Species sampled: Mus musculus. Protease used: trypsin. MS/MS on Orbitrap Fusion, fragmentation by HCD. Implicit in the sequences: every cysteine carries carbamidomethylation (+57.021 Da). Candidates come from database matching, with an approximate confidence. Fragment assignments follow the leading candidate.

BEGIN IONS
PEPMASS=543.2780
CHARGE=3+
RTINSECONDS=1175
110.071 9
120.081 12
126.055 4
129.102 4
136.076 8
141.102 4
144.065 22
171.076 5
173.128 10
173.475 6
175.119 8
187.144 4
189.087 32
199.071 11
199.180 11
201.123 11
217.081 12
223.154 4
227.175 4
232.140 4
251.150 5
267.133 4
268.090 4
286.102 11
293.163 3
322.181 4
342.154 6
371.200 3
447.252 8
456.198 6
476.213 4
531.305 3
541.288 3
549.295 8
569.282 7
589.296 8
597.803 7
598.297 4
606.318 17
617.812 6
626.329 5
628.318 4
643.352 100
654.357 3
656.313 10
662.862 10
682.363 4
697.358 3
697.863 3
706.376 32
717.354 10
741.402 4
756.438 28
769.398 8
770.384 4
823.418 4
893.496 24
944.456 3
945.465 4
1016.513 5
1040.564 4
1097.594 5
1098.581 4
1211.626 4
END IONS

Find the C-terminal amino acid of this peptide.
R, arginine.

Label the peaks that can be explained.
mz,ion
175.119,y1 +R
643.352,y4 +PK[+114.0429]E
322.181,y4++
756.438,y5 +I
893.496,y6 +H
447.252,y6++
1040.564,y7 +F
1097.594,y8 +G
549.295,y8++
1211.626,y9 +N
606.318,y9++
662.862,y10++ +L
706.376,y11++ +S
217.081,b2 +DT
626.329,y4-NH3
597.803,y9-NH3++
697.863,y11-NH3++
199.071,b2-H2O
286.102,b3-H2O
189.087,a2
173.128,int SL-CO
201.123,int SL
223.154,int HI-CO
251.150,int HI
342.154,int GFH
456.198,int NGFH
110.071,imm(H)
120.081,imm(F)

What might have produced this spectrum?
DTSLNGFHIPK[+114.0429]ER
How sure: confident

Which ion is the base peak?
For m/z 643.352, the assignment is y4: the last 4 residues (PKER), charge 1+.

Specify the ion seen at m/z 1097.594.
It is y8 at m/z 1097.594: the last 8 residues (GFHIPKER), charge 1+.